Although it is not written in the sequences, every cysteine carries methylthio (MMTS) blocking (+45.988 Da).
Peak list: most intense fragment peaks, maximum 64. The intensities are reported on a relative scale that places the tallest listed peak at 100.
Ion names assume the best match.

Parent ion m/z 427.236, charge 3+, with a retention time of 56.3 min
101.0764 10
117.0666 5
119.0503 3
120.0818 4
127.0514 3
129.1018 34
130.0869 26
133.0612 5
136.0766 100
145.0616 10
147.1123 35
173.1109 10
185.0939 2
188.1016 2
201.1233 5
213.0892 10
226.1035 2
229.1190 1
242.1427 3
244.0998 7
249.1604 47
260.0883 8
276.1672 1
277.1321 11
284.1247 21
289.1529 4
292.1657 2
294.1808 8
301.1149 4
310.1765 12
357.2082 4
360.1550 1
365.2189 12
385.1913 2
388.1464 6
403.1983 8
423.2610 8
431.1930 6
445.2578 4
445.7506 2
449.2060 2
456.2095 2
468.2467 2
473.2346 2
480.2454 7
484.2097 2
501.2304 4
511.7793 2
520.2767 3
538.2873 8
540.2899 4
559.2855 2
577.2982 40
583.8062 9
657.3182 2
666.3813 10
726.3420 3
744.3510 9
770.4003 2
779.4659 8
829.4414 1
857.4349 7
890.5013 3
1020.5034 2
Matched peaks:
  136.08 Imm-Y
  147.11 y1
  129.10 y1-H2O
  130.09 y1-NH3
  310.18 y2
  145.06 SG internal
  666.38 y5
  583.81 y10++
  779.47 y6
  538.29 y4
  260.09 SGD internal
  423.26 y3
  857.43 b8
  388.15 SGDQ internal
  117.07 SG-CO internal
  201.12 b2
  445.26 y7-H2O++
  301.11 GDQ internal
  501.23 b5
  540.29 y9++
  520.28 y4-H2O
  127.05 SG-H2O internal
  890.50 y7-NH3
  473.23 a5
  511.78 y8++
  445.75 y7-NH3++
  292.17 y2-H2O
  829.44 a8
  229.12 DL internal
Peptide call: ISGDQLKDLYK (prob. 0.99)
Mods: none | Chemical formula: C57H94N14O19 | Explained intensity: 55% | Bonds covered: 9 of 10

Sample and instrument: The sample is from Solanum tuberosum. Recorded for this sample: material: tuber tissue. The digest was prepared with trypsin. Run on Q Exactive.